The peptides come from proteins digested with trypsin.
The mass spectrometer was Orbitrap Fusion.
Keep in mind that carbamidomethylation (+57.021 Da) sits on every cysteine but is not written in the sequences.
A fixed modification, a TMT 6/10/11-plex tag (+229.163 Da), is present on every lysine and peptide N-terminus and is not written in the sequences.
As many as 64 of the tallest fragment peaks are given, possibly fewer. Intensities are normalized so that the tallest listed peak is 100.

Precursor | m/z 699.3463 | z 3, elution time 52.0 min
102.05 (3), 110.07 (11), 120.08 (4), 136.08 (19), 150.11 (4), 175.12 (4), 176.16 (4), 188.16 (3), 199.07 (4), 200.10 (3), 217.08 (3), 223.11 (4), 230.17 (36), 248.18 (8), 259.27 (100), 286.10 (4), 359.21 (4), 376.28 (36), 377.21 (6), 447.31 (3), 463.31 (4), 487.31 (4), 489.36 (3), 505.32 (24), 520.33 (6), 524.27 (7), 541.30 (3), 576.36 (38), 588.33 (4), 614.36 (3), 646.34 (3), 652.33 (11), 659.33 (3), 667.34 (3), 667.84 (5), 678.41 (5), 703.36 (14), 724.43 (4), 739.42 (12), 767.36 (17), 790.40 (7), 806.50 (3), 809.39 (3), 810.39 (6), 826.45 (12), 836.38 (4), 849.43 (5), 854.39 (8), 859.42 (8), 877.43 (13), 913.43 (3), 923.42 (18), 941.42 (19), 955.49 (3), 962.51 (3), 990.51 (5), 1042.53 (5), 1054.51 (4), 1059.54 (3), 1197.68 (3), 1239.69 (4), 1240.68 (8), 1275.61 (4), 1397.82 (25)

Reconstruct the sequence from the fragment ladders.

The precursor at m/z 699.3463 with charge 3+ has a neutral mass of 2095.017 Da.

y ladder from the C-terminus, baseline water + proton = 19.018:
y1 376.28: +357.26 = K(+229.16)
y2 505.32: +129.04 = E
y3 576.36: +71.04 = A
y4 739.42: +163.06 = Y
y5 826.45: +87.03 = S
y6 955.49: +129.04 = E
y7 1042.53: +87.04 = S
Last y -> MH+ (whole peptide): 1053.49 = a gap that this step does not resolve

b ions, from the N-terminus, starting at a proton (1.007):
b1 377.21: +376.20 = M(+15.99) with the terminal +229.16
b2 524.27: +147.06 = F
b3 652.33: +128.06 = Q
b4 767.36: +115.03 = D
b5 854.39: +87.03 = S
b6 941.42: +87.03 = S
b7 1054.51: +113.09 = L/I

Calculated mass 2095.019 Da; matched peptide M[Oxidation]FQDSSLSESYAEK. Note that the steps do not separate L from I.

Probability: 0.99
Peak identities:
ion	m/z
y3	576.36
y1	376.28
whole tag	230.17
y2	505.32
b6	941.42
immonium Y	136.08
b6-H2O	923.42
b4	767.36
b4-CH4SO	703.36
b6-CH4SO	877.43
y4	739.42
y5	826.45
b3	652.33
b5	854.39
b2	524.27
b5-CH4SO	790.40
b1	377.21
b7-CH4SO	990.51
y7	1042.53
y2-H2O	487.31
b3-CH4SO	588.33
b7	1054.51
immonium F	120.08
b5-H2O	836.38
int(SE-H2O)	199.07
y6	955.49
a6	913.43
int(SE)	217.08
immonium E	102.05